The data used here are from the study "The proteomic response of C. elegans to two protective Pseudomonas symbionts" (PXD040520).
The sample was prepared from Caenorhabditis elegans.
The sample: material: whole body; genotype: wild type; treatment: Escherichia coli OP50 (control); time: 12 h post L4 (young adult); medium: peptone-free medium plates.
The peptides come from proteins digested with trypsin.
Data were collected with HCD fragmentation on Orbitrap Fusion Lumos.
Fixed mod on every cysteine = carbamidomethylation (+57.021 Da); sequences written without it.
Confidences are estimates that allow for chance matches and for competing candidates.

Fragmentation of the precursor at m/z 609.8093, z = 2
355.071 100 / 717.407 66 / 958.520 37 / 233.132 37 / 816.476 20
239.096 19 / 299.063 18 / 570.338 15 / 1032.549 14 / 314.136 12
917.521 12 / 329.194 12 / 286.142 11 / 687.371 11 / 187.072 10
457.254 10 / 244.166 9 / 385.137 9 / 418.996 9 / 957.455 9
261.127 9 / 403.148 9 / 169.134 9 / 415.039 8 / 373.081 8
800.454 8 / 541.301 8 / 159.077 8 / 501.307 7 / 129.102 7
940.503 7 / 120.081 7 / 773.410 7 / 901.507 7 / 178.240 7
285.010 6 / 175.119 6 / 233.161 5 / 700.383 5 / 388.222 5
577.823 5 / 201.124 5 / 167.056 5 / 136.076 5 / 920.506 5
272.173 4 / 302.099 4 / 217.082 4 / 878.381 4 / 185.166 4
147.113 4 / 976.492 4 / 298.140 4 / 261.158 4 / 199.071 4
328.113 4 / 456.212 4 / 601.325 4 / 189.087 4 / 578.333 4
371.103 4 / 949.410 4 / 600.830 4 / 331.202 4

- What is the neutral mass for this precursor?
  In daltons, 1217.604, from (m/z − 1.00728) × 2.

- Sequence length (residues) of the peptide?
  Residues: 11.

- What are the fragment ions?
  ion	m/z
y6	717.407
y7	816.476
y5	570.338
y9	1032.549
y8	917.521
y3	329.194
b2	187.072
y4	457.254
b4-H2O	385.137
b4	403.148
a2	159.077
imm(F)	120.081
y1	175.119
y6-NH3	700.383
y2	272.173
b3	302.099

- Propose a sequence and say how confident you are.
  GEN[Deamidated]TVFLQGPR (confidence 99%)

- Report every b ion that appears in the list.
  b2, b3 and b4.

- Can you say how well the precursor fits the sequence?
  Taking 609.8093 as the calculated m/z, the error equals 0.0 ppm.